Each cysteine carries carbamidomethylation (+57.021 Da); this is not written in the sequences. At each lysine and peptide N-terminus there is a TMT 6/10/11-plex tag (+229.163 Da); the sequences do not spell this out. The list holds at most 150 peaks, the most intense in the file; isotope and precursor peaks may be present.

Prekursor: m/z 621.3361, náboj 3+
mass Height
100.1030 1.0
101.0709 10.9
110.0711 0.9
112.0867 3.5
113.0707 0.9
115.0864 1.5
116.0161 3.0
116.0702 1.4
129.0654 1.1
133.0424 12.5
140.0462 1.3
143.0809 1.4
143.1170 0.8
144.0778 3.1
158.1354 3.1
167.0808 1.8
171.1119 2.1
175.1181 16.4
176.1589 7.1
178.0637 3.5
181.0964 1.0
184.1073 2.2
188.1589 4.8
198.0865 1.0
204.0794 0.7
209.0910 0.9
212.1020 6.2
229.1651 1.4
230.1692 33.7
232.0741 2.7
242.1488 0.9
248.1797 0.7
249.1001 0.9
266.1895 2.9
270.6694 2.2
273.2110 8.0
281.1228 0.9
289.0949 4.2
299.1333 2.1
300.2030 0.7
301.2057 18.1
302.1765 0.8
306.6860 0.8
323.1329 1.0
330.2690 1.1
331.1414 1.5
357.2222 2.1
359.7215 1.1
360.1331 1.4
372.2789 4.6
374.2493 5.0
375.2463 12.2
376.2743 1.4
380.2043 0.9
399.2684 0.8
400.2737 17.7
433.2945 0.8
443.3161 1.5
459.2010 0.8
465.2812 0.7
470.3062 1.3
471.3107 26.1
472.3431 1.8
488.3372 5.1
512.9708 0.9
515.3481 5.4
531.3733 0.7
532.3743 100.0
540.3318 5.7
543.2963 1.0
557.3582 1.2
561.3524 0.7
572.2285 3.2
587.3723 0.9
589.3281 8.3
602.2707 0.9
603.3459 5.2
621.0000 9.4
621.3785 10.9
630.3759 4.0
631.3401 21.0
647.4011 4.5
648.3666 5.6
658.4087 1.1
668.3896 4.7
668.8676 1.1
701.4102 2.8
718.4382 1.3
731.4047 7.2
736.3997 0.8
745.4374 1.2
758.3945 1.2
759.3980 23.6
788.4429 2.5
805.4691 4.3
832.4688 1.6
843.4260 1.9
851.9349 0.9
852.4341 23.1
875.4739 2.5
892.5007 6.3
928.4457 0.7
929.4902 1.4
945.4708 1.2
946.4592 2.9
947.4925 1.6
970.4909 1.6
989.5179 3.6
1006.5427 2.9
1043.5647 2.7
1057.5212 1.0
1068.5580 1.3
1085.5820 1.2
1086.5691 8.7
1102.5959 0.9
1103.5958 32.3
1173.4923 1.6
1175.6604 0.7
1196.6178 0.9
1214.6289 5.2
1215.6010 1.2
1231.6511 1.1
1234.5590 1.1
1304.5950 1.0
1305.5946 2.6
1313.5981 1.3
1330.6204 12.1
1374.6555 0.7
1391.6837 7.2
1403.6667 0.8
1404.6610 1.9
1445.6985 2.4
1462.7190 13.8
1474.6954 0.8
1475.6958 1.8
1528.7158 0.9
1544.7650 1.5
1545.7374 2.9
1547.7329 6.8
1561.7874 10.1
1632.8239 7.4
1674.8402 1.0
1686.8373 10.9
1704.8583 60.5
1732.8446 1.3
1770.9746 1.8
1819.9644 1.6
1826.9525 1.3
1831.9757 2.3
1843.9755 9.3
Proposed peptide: AVACQPNSSADKR
Probability: 99%
PTMs: only the fixed ones
Calculated monoisotopic mass: 1860.9882 Da
Bond coverage: 12 of 12
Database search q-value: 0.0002
Protein: Rieske domain-containing protein (NEMVEDRAFT_v1g86396, A7RMA2)
Position in protein: 118-130
Species: Nematostella vectensis
Order taken from the database: none
Ions assigned: 175.1181 is y1, 532.3743 is y2, 647.4011 is y3, 718.4382 is y4, 359.7215 is y4 2+, 805.4691 is y5, 892.5007 is y6, 1006.5427 is y7, 1103.5958 is y8, 1231.6511 is y9, 1391.6837 is y10, 1462.7190 is y11, 1561.7874 is y12, 301.2057 is b1, 400.2737 is b2, 471.3107 is b3, 631.3401 is b4, 759.3980 is b5, 970.4909 is b7, 1057.5212 is b8, 1215.6010 is b10, 1330.6204 is b11, 515.3481 is y2-NH3, 630.3759 is y3-NH3, 701.4102 is y4-NH3, 788.4429 is y5-NH3, 875.4739 is y6-NH3, 989.5179 is y7-NH3, 1085.5820 is y8-H2O, 1086.5691 is y8-NH3, 543.2963 is y8-H2O 2+, 1214.6289 is y9-NH3, 1374.6555 is y10-NH3, 1445.6985 is y11-NH3, 1544.7650 is y12-NH3, 1313.5981 is b11-NH3, 273.2110 is a1, 372.2789 is a2, 443.3161 is a3, 603.3459 is a4, 731.4047 is a5, 143.1170 is int VA-CO, 171.1119 is int VA, 184.1073 is int PN-CO, 204.0794 is int AC-CO, 212.1020 is int PN, 232.0741 is int AC, 281.1228 is int PNS-H2O, 289.0949 is int CQ, 299.1333 is int PNS, 331.1414 is int VAC, 360.1331 is int ACQ, 459.2010 is int VACQ, 572.2285 is int PNSSAD, 101.0709 is imm. Q, 112.0867 is imm. R-NH3, 133.0424 is imm. C(cam), 230.1692 is cleaved tag

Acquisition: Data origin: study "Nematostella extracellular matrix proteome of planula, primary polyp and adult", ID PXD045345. Source organism: Nematostella vectensis. Recorded for this sample: material: decellularized mesoglea (extracellular matrix). Digestion protease: trypsin. The instrument was Q Exactive.